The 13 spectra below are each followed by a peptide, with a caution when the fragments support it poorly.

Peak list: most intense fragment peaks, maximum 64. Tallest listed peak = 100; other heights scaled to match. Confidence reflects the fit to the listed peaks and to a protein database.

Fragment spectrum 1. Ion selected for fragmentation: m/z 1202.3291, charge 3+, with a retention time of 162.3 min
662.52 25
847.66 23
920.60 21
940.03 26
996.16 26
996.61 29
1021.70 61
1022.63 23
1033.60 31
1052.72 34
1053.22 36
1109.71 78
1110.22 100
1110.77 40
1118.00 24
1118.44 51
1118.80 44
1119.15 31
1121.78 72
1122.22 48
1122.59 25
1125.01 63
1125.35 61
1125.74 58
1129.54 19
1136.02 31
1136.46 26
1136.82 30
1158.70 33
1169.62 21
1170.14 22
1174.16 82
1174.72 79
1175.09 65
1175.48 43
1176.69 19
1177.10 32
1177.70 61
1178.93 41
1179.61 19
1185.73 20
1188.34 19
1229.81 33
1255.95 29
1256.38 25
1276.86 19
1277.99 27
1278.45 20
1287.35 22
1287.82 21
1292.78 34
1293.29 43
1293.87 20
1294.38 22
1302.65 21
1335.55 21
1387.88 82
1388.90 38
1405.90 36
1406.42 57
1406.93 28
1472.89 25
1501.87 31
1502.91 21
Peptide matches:
1. [iTRAQ8plex]-MALNLWPVPHGLEDLLNPIGVTGSNPNK[iTRAQ8plex] - 90%
Labelled peaks: 662.52 -> y3 +PNK[iTRAQ8plex], 920.60 -> y6 +GSN, 1021.70 -> y7 +T, 1177.70 -> y9 +GV, 1387.88 -> y11 +PI, 1501.87 -> y12 +N, 847.66 -> b5, 1033.60 -> b6 +W, 1229.81 -> b8 +PV, 1052.72 -> b16^2+, 1109.71 -> b17^2+ +N, 1292.78 -> b21^2+, 1277.99 -> y22-H2O^2+, 996.16 -> b15^2+ or y25^3+, 1022.63 -> y7 isotope, 1388.90 -> y11 isotope

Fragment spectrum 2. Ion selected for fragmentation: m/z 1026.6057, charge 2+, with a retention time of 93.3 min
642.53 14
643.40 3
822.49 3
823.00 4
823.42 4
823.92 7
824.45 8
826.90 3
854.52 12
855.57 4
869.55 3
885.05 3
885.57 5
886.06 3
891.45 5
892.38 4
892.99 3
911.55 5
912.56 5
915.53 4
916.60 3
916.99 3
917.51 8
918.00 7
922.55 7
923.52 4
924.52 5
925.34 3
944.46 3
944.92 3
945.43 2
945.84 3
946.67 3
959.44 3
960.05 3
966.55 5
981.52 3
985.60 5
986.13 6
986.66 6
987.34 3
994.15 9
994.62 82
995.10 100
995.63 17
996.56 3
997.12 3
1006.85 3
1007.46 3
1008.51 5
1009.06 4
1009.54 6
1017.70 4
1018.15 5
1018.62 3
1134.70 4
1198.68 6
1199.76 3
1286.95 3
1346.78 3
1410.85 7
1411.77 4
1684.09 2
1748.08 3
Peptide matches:
1. [iTRAQ8plex]-M[Oxidation]NSIK[iTRAQ8plex]PDLIQLR - 90%
Labelled peaks: 642.53 -> y5, 854.52 -> y7 +PD, 1286.95 -> y8 +K[iTRAQ8plex], 1198.68 -> b5, 1410.85 -> b7 +PD, 1748.08 -> b10-NH3, 643.40 -> y5 isotope, 855.57 -> y7 isotope, 1199.76 -> b5 isotope, 1411.77 -> b7 isotope

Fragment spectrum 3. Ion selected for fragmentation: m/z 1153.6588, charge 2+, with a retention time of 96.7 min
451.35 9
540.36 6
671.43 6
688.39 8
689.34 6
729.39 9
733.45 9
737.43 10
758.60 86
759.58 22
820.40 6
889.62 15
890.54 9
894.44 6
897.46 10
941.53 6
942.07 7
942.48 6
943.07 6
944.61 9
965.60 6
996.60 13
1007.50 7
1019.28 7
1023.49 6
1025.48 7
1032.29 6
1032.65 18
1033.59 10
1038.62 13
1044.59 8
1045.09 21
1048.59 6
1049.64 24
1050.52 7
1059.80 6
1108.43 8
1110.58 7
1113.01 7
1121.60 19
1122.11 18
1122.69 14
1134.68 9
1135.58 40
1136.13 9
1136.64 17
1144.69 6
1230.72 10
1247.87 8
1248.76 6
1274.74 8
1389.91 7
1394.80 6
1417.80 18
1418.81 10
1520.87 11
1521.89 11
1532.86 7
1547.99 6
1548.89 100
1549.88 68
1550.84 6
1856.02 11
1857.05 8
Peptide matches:
1. [iTRAQ8plex]-TREELVSQGIMPPLK[iTRAQ8plex] - 90%
Labelled peaks: 451.35 -> y1 +K[iTRAQ8plex], 758.60 -> y4 +PPL, 889.62 -> y5 +M, 1059.80 -> y7 +GI, 1274.74 -> y9 +SQ, 820.40 -> b4, 1032.65 -> b6 +LV, 1247.87 -> b8 +SQ, 1417.80 -> b10 +GI, 1548.89 -> b11 +M, 1856.02 -> b14 +PPL, 942.07 -> y14-H2O^2+, 1230.72 -> b8-NH3, 1389.91 -> a10, 1520.87 -> a11, 1144.69 -> p-H2O^2+, 759.58 -> y4 isotope, 890.54 -> y5 isotope, 1033.59 -> b6 isotope, 1248.76 -> b8 isotope, 1418.81 -> b10 isotope, 1549.88 -> b11 isotope, 1857.05 -> b14 isotope

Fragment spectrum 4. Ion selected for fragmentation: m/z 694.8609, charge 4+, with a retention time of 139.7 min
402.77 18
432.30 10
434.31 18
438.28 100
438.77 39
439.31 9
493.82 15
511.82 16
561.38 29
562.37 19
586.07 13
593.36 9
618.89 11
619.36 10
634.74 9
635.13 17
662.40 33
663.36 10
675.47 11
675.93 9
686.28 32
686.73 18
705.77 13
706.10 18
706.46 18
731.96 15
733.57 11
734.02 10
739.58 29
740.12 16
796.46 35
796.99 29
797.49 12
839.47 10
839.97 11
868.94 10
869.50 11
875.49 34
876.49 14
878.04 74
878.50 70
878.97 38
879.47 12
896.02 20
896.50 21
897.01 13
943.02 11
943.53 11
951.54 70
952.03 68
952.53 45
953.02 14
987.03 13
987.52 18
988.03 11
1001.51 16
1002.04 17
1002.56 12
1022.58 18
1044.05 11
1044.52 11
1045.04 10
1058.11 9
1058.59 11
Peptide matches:
1. [iTRAQ8plex]-EQQNAFYEILHLPNLTEEQR - 99%
Labelled peaks: 432.30 -> y3 +EQR, 561.38 -> y4 +E, 662.40 -> y5 +T, 618.89 -> y10^2+, 675.47 -> y11^2+ +L, 731.96 -> y12^2+ +I, 796.46 -> y13^2+ +E, 878.04 -> y14^2+ +Y, 951.54 -> y15^2+ +F, 987.03 -> y16^2+ +A, 1044.05 -> y17^2+ +N, 434.31 -> b1 +[iTRAQ8plex]-E, 875.49 -> b5, 1022.58 -> b6 +F, 839.47 -> b11^2+, 896.02 -> b12^2+ +L, 1001.51 -> b14^2+ +PN, 1058.11 -> b15^2+ +L, 663.36 -> y5 isotope, 876.49 -> b5 isotope

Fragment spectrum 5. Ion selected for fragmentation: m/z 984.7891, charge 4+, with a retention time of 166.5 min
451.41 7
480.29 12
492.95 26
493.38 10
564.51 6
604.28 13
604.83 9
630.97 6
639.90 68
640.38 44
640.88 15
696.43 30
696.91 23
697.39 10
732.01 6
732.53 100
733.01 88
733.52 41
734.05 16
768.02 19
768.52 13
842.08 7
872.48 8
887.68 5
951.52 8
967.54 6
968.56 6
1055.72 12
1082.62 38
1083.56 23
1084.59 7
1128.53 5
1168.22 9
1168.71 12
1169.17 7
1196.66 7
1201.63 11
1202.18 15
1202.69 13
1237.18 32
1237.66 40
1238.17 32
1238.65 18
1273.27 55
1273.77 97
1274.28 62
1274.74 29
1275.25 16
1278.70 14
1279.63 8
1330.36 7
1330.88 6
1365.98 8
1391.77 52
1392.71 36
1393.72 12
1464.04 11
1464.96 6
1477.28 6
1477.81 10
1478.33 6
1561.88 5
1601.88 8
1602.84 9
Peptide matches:
1. [iTRAQ8plex]-TEADTEQQALPLPDLAEQFAPPDVAPPLLIK[iTRAQ8plex] - 90%
Labelled peaks: 451.41 -> y1 +K[iTRAQ8plex], 564.51 -> y2 +I, 887.68 -> y5 +PLL, 492.95 -> y6^2+ +P, 1055.72 -> y7 +A, 1464.04 -> y11, 732.53 -> y11^2+, 768.02 -> y12^2+ +A, 1168.22 -> y19^2+, 1273.27 -> y21^2+ +PL, 951.52 -> b6, 1278.70 -> b9 +QQA, 639.90 -> b9^2+, 696.43 -> b10^2+ +L, 1601.88 -> b12 +PL, 1201.63 -> b19^2+, 1237.18 -> b20^2+ +A, 967.54 -> y6-NH3, 1391.77 -> b10 or b23^2+, 1279.63 -> b9 isotope, 1464.96 -> y11 isotope, 1602.84 -> b12 isotope

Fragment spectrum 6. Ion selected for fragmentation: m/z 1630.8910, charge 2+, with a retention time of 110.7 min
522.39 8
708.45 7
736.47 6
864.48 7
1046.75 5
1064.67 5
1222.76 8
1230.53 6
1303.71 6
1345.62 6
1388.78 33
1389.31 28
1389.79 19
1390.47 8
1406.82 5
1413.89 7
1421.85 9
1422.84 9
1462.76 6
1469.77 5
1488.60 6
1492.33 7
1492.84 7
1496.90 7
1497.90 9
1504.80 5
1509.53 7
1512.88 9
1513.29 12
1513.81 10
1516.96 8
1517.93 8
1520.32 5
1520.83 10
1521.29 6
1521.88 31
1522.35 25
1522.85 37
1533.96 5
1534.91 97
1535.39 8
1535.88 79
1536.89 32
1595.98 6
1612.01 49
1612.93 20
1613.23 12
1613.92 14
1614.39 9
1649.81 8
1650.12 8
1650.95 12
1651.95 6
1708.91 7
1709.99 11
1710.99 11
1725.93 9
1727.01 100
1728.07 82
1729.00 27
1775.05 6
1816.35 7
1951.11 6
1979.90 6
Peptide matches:
1. [iTRAQ8plex]-NGFIQSLK[iTRAQ8plex]DDPSQSTNVLGEAK[iTRAQ8plex] - 90%
Labelled peaks: 522.39 -> y2 +AK[iTRAQ8plex], 1222.76 -> y9, 1534.91 -> y12 +PSQ, 1649.81 -> y13 +D, 1421.85 -> y21^2+, 736.47 -> b4, 864.48 -> b5 +Q, 1064.67 -> b7 +SL, 1496.90 -> b8 +K[iTRAQ8plex], 1612.01 -> b9 +D, 1727.01 -> b10 +D, 1516.96 -> y12-H2O, 1517.93 -> y12-NH3, 1046.75 -> b7-H2O, 1708.91 -> b10-H2O, 1709.99 -> b10-NH3, 1612.93 -> b9 isotope, 1710.99 -> b10-NH3 isotope, 1728.07 -> b10 isotope

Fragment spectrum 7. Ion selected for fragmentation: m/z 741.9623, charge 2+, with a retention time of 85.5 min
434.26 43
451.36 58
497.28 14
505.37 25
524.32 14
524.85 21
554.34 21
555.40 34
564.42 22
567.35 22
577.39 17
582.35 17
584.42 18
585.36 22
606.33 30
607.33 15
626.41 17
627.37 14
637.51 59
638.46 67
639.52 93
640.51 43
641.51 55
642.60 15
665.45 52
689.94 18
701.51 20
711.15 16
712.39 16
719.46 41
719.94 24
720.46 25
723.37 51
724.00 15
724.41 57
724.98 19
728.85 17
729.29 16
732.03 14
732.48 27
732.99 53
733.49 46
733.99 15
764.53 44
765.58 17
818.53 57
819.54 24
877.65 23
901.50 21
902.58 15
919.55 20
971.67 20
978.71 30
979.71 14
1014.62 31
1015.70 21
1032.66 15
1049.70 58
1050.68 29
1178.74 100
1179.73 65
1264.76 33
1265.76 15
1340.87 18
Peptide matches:
1. [iTRAQ8plex]-EATLVTIK[iTRAQ8plex] - 98%
Labelled peaks: 451.36 -> y1 +K[iTRAQ8plex], 564.42 -> y2 +I, 665.45 -> y3 +T, 764.53 -> y4 +V, 877.65 -> y5 +L, 978.71 -> y6 +T, 1049.70 -> y7 +A, 434.26 -> b1 +[iTRAQ8plex]-E, 505.37 -> b2 +A, 606.33 -> b3 +T, 719.46 -> b4 +L, 818.53 -> b5 +V, 919.55 -> b6 +T, 1032.66 -> b7 +I, 701.51 -> b4-H2O, 901.50 -> b6-H2O, 1014.62 -> b7-H2O, 732.99 -> p-H2O^2+, 607.33 -> b3 isotope, 765.58 -> y4 isotope, 819.54 -> b5 isotope, 902.58 -> b6-H2O isotope, 979.71 -> y6 isotope, 1015.70 -> b7-H2O isotope, 1050.68 -> y7 isotope

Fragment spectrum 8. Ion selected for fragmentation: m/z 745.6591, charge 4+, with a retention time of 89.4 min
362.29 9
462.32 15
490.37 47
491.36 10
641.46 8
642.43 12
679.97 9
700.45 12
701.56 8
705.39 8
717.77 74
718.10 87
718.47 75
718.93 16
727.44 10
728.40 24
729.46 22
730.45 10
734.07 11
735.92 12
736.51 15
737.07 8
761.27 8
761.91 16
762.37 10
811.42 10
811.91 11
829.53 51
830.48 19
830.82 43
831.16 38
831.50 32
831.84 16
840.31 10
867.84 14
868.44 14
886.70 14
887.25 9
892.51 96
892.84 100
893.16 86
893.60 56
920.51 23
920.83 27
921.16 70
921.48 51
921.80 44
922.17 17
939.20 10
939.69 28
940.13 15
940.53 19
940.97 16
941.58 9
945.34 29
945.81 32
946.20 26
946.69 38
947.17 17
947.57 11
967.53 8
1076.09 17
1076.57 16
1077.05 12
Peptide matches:
1. [iTRAQ8plex]-GQPLEPK[iTRAQ8plex]VYTMGPPREELSSR - 45%
2. other - 55%
Labelled peaks: 761.91 -> y13^2+, 1076.09 -> y16^2+ +PK[iTRAQ8plex]V, 718.10 -> y16^3+, 830.82 -> y19^3+ +PLE, 362.29 -> b1 +[iTRAQ8plex]-G, 490.37 -> b2 +Q, 700.45 -> b4 +PL, 829.53 -> b5 +E, 946.69 -> b12-H2O^2+, 462.32 -> y4 or a2, 491.36 -> b2 isotope, 830.48 -> b5 isotope

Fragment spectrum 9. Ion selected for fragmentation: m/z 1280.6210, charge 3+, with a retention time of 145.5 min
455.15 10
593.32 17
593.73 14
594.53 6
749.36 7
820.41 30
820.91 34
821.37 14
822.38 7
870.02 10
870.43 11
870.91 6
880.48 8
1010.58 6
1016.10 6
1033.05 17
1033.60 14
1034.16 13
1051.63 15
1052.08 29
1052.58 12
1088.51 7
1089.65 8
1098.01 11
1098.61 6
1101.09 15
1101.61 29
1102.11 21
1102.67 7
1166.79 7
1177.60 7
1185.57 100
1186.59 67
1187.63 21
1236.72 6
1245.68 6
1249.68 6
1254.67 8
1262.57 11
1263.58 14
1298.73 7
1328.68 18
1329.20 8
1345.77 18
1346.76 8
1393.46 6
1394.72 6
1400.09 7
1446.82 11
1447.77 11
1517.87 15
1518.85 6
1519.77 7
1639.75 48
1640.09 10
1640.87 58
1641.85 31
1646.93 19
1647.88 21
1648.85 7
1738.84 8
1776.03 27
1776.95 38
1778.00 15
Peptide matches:
1. [iTRAQ8plex]-LGLGIDEDEVTAEEPSAAVPDEIPPLEGDEDASR - 90%
Labelled peaks: 749.36 -> y7, 1088.51 -> y10 +PLE, 1185.57 -> y11 +P, 593.32 -> y11^2+, 1298.73 -> y12 +I, 1639.75 -> y15 +PDE, 820.41 -> y15^2+, 1738.84 -> y16 +V, 870.02 -> y16^2+, 1033.05 -> y20^2+, 1098.01 -> y21^2+ +E, 1345.77 -> b10, 1446.82 -> b11 +T, 1517.87 -> b12 +A, 1646.93 -> b13 +E, 1776.03 -> b14 +E, 1016.10 -> b17^2+ +PSA, 1051.63 -> b18^2+ +A, 1101.09 -> b19^2+ +V, 1262.57 -> b22-H2O^2+, 1089.65 -> a8, 1186.59 -> y11 isotope, 1346.76 -> b10 isotope, 1447.77 -> b11 isotope, 1518.85 -> b12 isotope, 1647.88 -> b13 isotope

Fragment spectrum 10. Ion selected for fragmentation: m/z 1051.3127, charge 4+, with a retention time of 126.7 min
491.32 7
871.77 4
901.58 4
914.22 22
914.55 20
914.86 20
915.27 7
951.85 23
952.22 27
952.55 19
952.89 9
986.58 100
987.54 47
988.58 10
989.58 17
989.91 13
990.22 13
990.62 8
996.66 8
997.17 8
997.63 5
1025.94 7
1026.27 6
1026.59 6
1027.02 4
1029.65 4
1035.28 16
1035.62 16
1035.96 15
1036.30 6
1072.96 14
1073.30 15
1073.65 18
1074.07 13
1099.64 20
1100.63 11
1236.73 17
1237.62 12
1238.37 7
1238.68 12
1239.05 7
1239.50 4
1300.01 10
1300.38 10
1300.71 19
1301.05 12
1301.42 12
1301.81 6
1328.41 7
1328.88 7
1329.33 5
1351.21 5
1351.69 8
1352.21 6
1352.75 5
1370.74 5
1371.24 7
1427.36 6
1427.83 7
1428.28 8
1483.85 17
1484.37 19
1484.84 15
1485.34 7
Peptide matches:
1. [iTRAQ8plex]-ADNK[iTRAQ8plex]FNK[iTRAQ8plex]EQQNAFYEILHLPNLTEEQR - 90%
Labelled peaks: 986.58 -> y8, 1099.64 -> y9 +L, 1236.73 -> y10 +H, 951.85 -> y15^2+, 491.32 -> b2 +[iTRAQ8plex]-AD, 1370.74 -> b15^2+, 914.55 -> b15^3+, 1427.36 -> b16^2+ +I, 1483.85 -> b17^2+ +L, 989.91 -> b17^3+, 1073.30 -> b19^3+ +HL, 1301.05 -> b25^3+, 1035.28 -> y17-H2O^2+ or b18^3+, 987.54 -> y8 isotope, 1100.63 -> y9 isotope, 1237.62 -> y10 isotope

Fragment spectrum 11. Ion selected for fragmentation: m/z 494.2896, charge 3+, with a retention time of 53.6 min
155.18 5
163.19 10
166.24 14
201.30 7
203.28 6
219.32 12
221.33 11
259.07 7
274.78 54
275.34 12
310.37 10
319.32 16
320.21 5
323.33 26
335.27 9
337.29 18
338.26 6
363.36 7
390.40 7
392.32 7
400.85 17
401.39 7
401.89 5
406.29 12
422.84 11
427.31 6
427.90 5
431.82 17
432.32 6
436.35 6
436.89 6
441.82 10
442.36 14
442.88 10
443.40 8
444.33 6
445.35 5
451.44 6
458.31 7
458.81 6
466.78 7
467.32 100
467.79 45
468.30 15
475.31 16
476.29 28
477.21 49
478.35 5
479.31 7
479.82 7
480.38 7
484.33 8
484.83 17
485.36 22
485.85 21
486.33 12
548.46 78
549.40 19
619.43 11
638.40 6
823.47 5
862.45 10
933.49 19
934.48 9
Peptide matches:
1. [iTRAQ8plex]-LNDSQAPK[iTRAQ8plex] - 50%
2. other - 50%
Labelled peaks: 451.44 -> y1 +K[iTRAQ8plex], 548.46 -> y2 +P, 274.78 -> y2^2+, 619.43 -> y3 +A, 310.37 -> y3^2+, 475.31 -> y6^2+ +DSQ, 862.45 -> b5, 431.82 -> b5^2+, 933.49 -> b6 +A, 467.32 -> b6^2+, 422.84 -> b5-H2O^2+, 458.31 -> b6-H2O^2+, 390.40 -> a1, 549.40 -> y2 isotope, 934.48 -> b6 isotope

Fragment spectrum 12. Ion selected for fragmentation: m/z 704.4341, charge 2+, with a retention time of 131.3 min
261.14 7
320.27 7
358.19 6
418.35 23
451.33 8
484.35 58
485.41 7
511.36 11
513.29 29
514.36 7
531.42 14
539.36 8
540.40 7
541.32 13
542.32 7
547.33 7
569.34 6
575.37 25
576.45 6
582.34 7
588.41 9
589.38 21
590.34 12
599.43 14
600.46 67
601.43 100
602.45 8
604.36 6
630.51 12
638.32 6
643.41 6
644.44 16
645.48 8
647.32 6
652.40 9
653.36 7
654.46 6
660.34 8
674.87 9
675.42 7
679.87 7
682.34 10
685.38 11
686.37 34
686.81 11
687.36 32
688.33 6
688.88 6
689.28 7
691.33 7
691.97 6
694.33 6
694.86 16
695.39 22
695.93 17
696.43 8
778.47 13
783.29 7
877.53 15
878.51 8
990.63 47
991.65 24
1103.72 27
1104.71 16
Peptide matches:
1. [iTRAQ8plex]-ILVATNLFGR - 35%
2. other - 65%
Labelled peaks: 778.47 -> y7, 877.53 -> y8 +V, 990.63 -> y9 +L, 418.35 -> b1 +[iTRAQ8plex]-I, 531.42 -> b2 +L, 630.51 -> b3 +V, 588.41 -> y5-H2O, 589.38 -> y5-NH3, 695.39 -> p-H2O^2+, 878.51 -> y8 isotope, 991.65 -> y9 isotope

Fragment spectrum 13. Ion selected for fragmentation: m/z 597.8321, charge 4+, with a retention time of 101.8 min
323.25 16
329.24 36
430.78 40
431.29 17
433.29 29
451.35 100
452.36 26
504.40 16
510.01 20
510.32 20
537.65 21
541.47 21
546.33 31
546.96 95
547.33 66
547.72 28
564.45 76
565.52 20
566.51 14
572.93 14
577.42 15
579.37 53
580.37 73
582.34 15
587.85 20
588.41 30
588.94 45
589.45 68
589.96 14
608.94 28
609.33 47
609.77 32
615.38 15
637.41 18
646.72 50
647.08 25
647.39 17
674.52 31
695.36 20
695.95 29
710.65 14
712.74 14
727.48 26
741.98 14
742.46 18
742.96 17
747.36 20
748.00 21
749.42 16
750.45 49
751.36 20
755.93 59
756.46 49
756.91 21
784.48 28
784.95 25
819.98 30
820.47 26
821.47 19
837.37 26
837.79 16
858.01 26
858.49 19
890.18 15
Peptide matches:
1. [iTRAQ8plex]-GALQFNSHTLHQWLK[iTRAQ8plex] - 90%
Labelled peaks: 451.35 -> y1 +K[iTRAQ8plex], 564.45 -> y2 +L, 750.45 -> y3 +W, 727.48 -> y9^2+, 784.48 -> y10^2+ +N, 858.01 -> y11^2+ +F, 433.29 -> b2 +[iTRAQ8plex]-GA, 546.33 -> b3 +L, 674.52 -> b4 +Q, 580.37 -> b8^2+, 755.93 -> b11^2+ +TLH, 819.98 -> b12^2+ +Q, 452.36 -> y1 isotope, 565.52 -> y2 isotope, 751.36 -> y3 isotope

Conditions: The biological material was derived from Mus musculus. The study asks which proteins bind neuronal PI3K in response to astrocyte-secreted signals. Digested with trypsin. Precursors were fragmented using CID; instrument: Orbitrap Fusion. Fragment masses are of low resolution, good to about 0.5 m/z.